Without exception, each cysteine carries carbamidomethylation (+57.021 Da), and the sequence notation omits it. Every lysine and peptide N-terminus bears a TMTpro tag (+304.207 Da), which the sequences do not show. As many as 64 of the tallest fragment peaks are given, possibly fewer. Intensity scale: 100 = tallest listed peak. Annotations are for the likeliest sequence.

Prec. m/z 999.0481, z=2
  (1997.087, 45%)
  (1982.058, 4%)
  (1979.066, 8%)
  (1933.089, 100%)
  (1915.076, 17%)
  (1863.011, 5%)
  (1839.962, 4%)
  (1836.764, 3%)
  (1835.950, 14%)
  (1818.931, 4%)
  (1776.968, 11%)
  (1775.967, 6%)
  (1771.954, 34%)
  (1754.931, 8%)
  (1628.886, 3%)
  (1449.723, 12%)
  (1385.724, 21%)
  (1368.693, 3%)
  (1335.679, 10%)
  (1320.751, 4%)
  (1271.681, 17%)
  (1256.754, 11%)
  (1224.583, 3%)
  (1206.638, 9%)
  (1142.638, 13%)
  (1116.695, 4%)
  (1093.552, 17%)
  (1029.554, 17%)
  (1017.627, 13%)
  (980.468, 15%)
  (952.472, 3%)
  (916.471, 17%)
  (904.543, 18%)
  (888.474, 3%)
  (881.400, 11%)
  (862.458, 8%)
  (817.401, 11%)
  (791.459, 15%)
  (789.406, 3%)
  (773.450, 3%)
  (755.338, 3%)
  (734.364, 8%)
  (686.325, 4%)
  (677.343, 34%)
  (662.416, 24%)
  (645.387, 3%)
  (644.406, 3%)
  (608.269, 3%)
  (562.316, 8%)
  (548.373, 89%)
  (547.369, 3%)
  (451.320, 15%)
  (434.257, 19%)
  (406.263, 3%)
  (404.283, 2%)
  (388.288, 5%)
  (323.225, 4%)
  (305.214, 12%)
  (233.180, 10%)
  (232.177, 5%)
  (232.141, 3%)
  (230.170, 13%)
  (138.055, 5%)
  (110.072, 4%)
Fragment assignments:
305.214,tag ion
406.263,a(1)
434.257,b(1)
451.320,y(1)
548.373,y(2)
562.316,b(2)
644.406,y(3)-H2O
645.387,y(3)-NH3
662.416,y(3)
677.343,b(3)
734.364,b(4)
773.450,y(4)-H2O
791.459,y(4)
817.401,b(5)-CH4SO
881.400,b(5)
904.543,y(5)
916.471,b(6)-CH4SO
952.472,a(6)
980.468,b(6)
1017.627,y(6)
1029.554,b(7)-CH4SO
1093.552,b(7)
1116.695,y(7)
1142.638,b(8)-CH4SO
1206.638,b(8)
1256.754,y(9)-CH4SO
1271.681,b(9)-CH4SO
1320.751,y(9)
1335.679,b(9)
1385.724,b(10)-CH4SO
1449.723,b(10)
1997.087,precursor
First choice: EQDGM(ox)VLLENPK (very strong)
PTMs: oxidation on M5 | Molecular formula: C74[13C]14H147N17[15N]4O28S | Calculated mass: 1996.0796 Da | Precursor error: +1.0 ppm | Matched intensity: 62% | Backbone bonds with an ion: 11 of 11 | Protein match: Isoleucine--tRNA ligase, cytoplasmic (IARS, A0A9F3QTX6) | Residues: 962-973 | Measured neutral mass: 1996.082 Da | Order not shown by the fragments: none

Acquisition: The sample analysed here came from Python bivittatus. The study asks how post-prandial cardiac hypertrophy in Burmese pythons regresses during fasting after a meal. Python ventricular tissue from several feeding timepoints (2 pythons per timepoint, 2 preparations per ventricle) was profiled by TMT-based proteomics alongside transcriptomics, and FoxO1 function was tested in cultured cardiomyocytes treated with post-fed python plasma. Sample conditions: material: heart ventricle tissue; mixed: pooled feeding timepoints (TMT multiplex). Enzymatic digestion was performed using trypsin. The data come from Q Exactive HF-X. Processing: isotope clusters collapsed and converted to charge 1; other peaks left as measured.